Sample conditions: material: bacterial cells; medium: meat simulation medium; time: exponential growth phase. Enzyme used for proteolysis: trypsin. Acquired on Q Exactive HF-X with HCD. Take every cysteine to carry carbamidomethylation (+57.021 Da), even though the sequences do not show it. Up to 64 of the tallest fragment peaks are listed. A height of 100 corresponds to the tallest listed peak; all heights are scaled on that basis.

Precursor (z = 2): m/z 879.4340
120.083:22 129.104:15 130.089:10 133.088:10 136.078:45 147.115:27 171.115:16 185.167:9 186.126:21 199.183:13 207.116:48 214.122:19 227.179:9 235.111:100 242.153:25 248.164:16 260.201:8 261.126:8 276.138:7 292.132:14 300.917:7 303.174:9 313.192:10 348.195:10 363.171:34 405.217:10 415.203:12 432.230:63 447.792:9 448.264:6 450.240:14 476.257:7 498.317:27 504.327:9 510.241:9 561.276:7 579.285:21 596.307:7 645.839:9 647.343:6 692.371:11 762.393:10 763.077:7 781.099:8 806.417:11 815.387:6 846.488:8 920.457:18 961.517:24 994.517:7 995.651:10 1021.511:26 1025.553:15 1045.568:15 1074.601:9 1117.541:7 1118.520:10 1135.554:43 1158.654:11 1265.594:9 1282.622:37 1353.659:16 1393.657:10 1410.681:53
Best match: YAIGAFNTNNLEW(ox)TK
Conf.: 0.90
Modifications: oxidation on W13
Monoisotopic mass: 1756.8420 Da
Error: +6.5 ppm
Share of listed intensity explained: 70%
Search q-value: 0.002
Source protein: Class II fructose-bisphosphate aldolase (RAK27_14945, A0AAW9KCY8)
Species: Carnobacterium maltaromaticum
Precursor neutral mass: 1756.853 Da
Residues whose order the peaks leave open: Y1-A2
Assigned peaks:
120.083 22 immonium F
129.104 15 y1-H2O
130.089 10 y1-NH3
133.088 10 ?
136.078 45 immonium Y
147.115 27 y1
171.115 16 internal IG
185.167 9 ?
186.126 21 ?
199.183 13 ?
207.116 48 a2
214.122 19 ?
227.179 9 ?
235.111 100 b2
242.153 25 internal AIG
248.164 16 y2
260.201 8 ?
261.126 8 ?
276.138 7 internal GAF
292.132 14 ?
300.917 7 ?
303.174 9 ?
313.192 10 internal AIGA
348.195 10 b3
363.171 34 internal FNT
405.217 10 b4
415.203 12 ?
432.230 63 y3-H2O
447.792 9 ?
448.264 6 a5
450.240 14 y3
476.257 7 b5
498.317 27 ?
504.327 9 ?
510.241 9 ?
561.276 7 y4-H2O
579.285 21 y4
596.307 7 ?
645.839 9 ?
647.343 6 ?
692.371 11 y5
762.393 10 y13^2+
763.077 7 ?
781.099 8 ?
806.417 11 y6
815.387 6 ?
846.488 8 ?
920.457 18 y7
961.517 24 ?
994.517 7 ?
995.651 10 ?
1021.511 26 y8
1025.553 15 ?
1045.568 15 ?
1074.601 9 ?
1117.541 7 y9-H2O
1118.520 10 y9-NH3
1135.554 43 y9
1158.654 11 ?
1265.594 9 y10-NH3
1282.622 37 y10
1353.659 16 y11
1393.657 10 y12-NH3
1410.681 53 y12